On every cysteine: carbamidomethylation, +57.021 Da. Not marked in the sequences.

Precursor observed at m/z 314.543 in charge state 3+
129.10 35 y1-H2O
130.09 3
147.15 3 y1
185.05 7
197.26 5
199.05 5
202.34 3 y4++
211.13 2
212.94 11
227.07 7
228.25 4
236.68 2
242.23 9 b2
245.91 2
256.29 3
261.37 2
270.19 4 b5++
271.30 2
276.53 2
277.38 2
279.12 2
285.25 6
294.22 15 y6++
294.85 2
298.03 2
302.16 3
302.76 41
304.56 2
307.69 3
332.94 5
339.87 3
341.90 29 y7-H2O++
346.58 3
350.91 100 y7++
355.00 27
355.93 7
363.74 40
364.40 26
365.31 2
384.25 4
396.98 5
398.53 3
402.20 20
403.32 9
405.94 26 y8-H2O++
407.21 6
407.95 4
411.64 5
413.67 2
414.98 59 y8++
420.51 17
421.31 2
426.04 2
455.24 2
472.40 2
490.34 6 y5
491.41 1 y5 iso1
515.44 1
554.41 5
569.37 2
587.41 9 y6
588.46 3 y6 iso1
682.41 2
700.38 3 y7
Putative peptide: IKLPSGAKK [0.99]
PTMs: none
Calculated monoisotopic mass: 940.6070 Da
Intensity explained: 48%
Backbone bonds with an ion: 6 of 8
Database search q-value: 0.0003
From protein: Os12g0567700 protein (Os12g0567700, A3CIJ6)
Position in protein: 148-156
Organism: Oryza sativa
Observed mass: 940.607 Da
Order not shown by the fragments: G6-K8

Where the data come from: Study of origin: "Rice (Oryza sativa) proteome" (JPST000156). Sample source (organism): Oryza sativa. Conditions of this sample: material: undifferentiated cultured cells; extract: tryptic digest. Protease: trypsin. The peptides were measured on LTQ Orbitrap. MS2 resolution: low (0.5 m/z tolerance).